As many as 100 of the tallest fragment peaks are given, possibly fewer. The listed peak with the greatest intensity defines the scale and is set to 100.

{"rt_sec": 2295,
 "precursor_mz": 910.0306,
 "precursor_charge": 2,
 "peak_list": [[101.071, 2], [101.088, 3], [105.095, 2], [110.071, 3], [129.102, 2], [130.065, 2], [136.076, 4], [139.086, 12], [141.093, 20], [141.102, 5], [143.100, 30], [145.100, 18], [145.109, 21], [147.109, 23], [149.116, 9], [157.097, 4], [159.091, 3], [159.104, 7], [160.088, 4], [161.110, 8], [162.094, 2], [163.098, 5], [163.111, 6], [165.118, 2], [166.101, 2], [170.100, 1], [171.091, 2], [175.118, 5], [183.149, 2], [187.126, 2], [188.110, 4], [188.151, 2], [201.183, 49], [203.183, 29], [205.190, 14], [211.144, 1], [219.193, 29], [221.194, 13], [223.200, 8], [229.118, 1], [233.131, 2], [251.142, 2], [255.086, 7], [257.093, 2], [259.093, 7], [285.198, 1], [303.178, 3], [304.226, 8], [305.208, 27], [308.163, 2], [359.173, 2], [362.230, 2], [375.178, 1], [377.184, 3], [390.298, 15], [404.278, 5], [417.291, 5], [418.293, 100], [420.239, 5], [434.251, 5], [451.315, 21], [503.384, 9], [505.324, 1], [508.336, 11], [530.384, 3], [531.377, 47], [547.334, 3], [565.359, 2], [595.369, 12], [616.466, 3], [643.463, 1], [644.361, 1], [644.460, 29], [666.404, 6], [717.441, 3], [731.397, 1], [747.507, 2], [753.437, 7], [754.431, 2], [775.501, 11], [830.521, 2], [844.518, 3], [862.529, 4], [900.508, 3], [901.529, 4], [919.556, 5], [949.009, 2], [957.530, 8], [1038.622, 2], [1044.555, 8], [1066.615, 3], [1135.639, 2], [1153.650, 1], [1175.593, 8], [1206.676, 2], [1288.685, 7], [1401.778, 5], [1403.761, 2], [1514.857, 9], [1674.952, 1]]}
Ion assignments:
y1+ +K[+304.2054]: 451.315
y2+ +G: 508.336
y3+ +S: 595.369
y4+ +A: 666.404
y5+ +S: 753.437
y6+ +F: 900.508
y7+ +G: 957.530
y8+ +S: 1044.555
y9+ +M: 1175.593
y10+ +L: 1288.685
y11+ +I: 1401.778
b1+ +[+304.2054]-L: 418.293
b2+ +I: 531.377
b3+ +L: 644.460
b4+ +M: 775.501
b5+ +S: 862.529
b6+ +G: 919.556
b7+ +F: 1066.615
b8+ +S: 1153.650
b5-H2O+: 844.518
b8-H2O+: 1135.639
b9-H2O+: 1206.676
a1+: 390.298
a2+: 503.384
a3+: 616.466
a4+: 747.507
a7+: 1038.622
tag ion: 305.208
Interpretation: [+304.2054]-LILMSGFSASGK[+304.2054] (very strong)
Chemical formula: C68[13C]14H139N19[15N]2O22S | Precursor error: -3.7 ppm | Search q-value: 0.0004 | From protein: gluconokinase (MAE_38500, B0JPU8) | Position in protein: 337-348 | Taxon: Microcystis aeruginosa | Measured neutral mass: 1818.047 Da | Order not shown by the fragments: none

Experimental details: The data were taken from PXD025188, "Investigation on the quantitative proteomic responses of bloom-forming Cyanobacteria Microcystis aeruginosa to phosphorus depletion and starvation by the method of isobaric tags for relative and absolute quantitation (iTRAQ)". Sample organism: Microcystis aeruginosa. Conditions of this sample: strain: FACHB-905; material: cells; medium: BG-11 with varied phosphorus; time: 7 days; mixed conditions: phosphorus 5.4 mg/L (2 replicates), 0.054 mg/L (3 replicates), 0 mg/L (3 replicates); fraction: SCX fraction 5. The digest was prepared with trypsin. The instrument in this experiment was Q Exactive HF; ions were fragmented by HCD.